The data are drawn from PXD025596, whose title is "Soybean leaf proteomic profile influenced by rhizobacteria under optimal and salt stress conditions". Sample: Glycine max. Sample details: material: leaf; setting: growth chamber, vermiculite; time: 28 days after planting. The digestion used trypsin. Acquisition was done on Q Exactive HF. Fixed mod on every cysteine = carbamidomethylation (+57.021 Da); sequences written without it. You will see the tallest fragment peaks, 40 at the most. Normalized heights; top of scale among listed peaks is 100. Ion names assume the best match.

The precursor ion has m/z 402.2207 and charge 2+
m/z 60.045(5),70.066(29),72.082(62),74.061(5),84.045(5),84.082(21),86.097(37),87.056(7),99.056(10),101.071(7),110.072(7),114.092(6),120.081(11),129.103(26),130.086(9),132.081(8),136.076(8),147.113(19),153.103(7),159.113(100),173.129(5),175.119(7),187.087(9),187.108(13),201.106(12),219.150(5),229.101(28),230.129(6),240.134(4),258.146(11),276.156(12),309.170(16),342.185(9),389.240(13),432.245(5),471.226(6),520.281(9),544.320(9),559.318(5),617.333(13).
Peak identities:
147.113  y1
276.156  y2
389.240  y3
520.281  y4
617.333  y5
309.170  y5 2+
187.108  b2
129.103  y1-H2O
130.086  y1-NH3
258.146  y2-H2O
60.045  a1
159.113  a2
201.106  internal PM-CO
229.101  internal PM
342.185  internal PMI
471.226  internal PMIE
70.066  imm P
72.082  imm V
84.045  imm E-H2O
84.082  imm K-NH3
86.097  imm L/I
Candidate: SVPMIEK
Confidence in the match: confident
Formula: C35H62N8O11S
Error: +1.2 ppm
Matched intensity: 78%
Precursor neutral mass: 802.427 Da
Order taken from the database: S1-V2